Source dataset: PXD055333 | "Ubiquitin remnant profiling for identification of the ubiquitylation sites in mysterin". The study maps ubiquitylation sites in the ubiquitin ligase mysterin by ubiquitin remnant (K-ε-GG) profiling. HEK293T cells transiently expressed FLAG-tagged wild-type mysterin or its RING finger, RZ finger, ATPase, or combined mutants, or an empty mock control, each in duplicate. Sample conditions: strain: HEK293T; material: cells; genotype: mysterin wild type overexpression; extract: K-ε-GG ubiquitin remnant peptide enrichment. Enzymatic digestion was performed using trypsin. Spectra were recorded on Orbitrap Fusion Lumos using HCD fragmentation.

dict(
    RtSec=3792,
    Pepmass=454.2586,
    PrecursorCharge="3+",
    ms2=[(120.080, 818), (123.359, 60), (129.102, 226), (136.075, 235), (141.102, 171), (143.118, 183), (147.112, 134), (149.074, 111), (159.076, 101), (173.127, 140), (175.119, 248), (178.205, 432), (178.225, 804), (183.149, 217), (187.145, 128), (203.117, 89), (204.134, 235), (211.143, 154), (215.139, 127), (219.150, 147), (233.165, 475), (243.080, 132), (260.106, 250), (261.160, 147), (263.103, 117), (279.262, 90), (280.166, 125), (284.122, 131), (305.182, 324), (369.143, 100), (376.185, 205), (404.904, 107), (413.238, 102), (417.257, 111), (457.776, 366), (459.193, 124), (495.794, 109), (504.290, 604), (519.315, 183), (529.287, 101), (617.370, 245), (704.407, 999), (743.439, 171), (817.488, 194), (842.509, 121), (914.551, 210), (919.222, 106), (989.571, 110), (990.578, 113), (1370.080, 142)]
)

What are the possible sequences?
LFDAPLSISK[+114.0429]R
Estimated probability: 0.99
Other candidates: none

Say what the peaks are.
- y5, 704.407
- imm. F, 120.080
- y3, 504.290
- a2, 233.165
- y7(2+), 457.776
- y1, 175.119
- y4, 617.370
- internal-PL-28, 183.149
- y7, 914.551
- b3, 376.185
- y6, 817.488
- internal-PL, 211.143
- b2, 261.160
- internal-DAP, 284.122
- internal-FD, 263.103
- y2, 417.257

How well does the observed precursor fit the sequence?
The error is +2.1 ppm, given a calculated m/z of 454.2576.

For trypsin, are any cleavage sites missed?
No missed sites.

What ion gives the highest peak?
Peak at m/z 704.407, assigned y5: the last 5 residues (SISKR), charge 1+.